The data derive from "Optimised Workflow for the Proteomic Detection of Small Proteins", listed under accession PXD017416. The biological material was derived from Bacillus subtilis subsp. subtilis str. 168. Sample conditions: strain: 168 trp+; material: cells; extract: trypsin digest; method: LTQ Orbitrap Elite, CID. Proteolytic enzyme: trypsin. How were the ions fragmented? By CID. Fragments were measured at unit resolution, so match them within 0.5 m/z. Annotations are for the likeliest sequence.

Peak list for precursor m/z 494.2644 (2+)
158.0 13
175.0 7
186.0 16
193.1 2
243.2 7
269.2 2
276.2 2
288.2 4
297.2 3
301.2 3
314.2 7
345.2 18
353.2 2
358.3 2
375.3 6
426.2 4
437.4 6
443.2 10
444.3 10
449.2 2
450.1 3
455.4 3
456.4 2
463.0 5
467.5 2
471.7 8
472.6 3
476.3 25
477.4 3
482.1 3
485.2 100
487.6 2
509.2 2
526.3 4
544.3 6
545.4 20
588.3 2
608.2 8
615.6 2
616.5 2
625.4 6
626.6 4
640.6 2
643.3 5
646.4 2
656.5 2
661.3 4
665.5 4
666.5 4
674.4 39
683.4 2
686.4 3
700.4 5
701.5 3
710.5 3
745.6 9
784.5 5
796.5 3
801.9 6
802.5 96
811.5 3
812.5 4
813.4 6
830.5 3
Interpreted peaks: a2+ or y1-NH3+ 158.0, b2+ 186.0, b3+ 243.2, y2+ 288.2, b4+ 314.2, y3+ 345.2, b5+ 443.2, y4+ 444.3, p-H2O++ 485.2, b6-H2O+ 526.3, b6+ 544.3, y5+ 545.4, b7-H2O+ 625.4, b7+ 643.3, y6+ 674.4, b8+ 700.4, y7+ 745.6, y8-H2O+ 784.5, y8+ 802.5, b9+ 813.4
First choice: [Carbamidomethyl]-GAGAETVGLR 80% / something else 20%
Neutral mass: 986.514 Da